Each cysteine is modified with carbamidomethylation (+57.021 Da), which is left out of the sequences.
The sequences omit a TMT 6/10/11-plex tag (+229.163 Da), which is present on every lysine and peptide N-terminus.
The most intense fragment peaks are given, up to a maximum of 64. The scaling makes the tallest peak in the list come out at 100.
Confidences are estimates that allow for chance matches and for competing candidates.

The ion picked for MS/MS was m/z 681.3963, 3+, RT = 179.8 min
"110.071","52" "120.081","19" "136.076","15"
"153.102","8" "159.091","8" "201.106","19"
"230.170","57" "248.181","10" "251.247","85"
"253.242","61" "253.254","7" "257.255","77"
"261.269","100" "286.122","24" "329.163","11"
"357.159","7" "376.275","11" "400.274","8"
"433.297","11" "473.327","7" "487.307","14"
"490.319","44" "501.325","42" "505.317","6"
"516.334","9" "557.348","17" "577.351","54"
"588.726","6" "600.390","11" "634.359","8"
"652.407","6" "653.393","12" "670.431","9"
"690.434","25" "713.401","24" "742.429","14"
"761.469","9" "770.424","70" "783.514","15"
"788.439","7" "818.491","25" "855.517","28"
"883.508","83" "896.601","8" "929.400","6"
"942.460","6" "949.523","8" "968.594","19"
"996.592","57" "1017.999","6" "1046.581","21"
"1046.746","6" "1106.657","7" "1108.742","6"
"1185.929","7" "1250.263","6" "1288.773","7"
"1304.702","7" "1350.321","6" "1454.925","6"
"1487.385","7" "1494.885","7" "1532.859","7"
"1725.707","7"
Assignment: GLTPN[Deamidated]GLLPMGALSGGK 98%
PTMs: deamidation on N5
Molecular formula: C85[13C]8H158N20[15N]2O26S
Precursor error: +1.1 ppm
Explained intensity: 48%
Backbone bonds with an ion: 14 of 16
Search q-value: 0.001
Measured neutral mass: 2041.167 Da
Order not shown by the fragments: G1-L2, P4-N5
Fragment matches: y1 +K = 376.275, y2 +G = 433.297, y3 +G = 490.319, y4 +S = 577.351, y5 +L = 690.434, y6 +A = 761.469, y7 +G = 818.491, y8 +M = 949.523, y9 +P = 1046.581, b2 +GL = 400.274, b3 +T = 501.325, b5 +PN[Deamidated] = 713.401, b6 +G = 770.424, b7 +L = 883.508, b8 +L = 996.592, a3 = 473.327, a6 = 742.429, a7 = 855.517, a8 = 968.594, internal PMG = 286.122, internal PMGA = 357.159, tag ion = 230.170

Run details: Source organism: Mytilus galloprovincialis. Sample details: run type: fraction series; material: gills; mixed conditions: control, solvent control (acetone) and TDCPP 10 µg/L at 7 and 28 days; extract: high pH reversed-phase peptide fraction; fraction: fraction 7. Protein cleavage by trypsin. Note that the instrument was LTQ Orbitrap Elite.